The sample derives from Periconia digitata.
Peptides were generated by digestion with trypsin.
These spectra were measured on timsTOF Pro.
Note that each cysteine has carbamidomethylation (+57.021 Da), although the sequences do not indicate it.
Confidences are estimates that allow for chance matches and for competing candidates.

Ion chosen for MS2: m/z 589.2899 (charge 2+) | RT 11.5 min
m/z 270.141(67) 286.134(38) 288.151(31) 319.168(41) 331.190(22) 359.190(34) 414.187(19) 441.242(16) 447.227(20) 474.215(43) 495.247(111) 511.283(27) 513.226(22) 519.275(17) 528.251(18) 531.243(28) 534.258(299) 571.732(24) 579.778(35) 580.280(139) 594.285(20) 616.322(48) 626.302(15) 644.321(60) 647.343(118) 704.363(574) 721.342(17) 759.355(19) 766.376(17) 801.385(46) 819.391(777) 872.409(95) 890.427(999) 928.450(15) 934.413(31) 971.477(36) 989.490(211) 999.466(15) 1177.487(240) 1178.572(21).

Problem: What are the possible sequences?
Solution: STVADGISQSGR
ID confidence: near certain, 99%

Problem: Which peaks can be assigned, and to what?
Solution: 319.168 is y3, 447.227 is y4, 534.258 is y5, 647.343 is y6, 704.363 is y7, 819.391 is y8, 890.427 is y9, 989.490 is y10, 495.247 is y10^2, 288.151 is b3, 359.190 is b4, 474.215 is b5, 531.243 is b6, 644.321 is b7, 801.385 is y8-H2O, 872.409 is y9-H2O, 971.477 is y10-H2O, 270.141 is b3-H2O, 513.226 is b6-H2O, 626.302 is b7-H2O, 616.322 is a7, 580.280 is p-H2O^2

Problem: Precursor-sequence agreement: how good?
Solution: Computed m/z 589.2940, giving -7.0 ppm error.

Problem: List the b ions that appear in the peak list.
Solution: b3, b4, b5, b6 and b7.

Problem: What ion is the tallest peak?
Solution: m/z 890.427: y9, the last 9 residues (ADGISQSGR), charge 1+.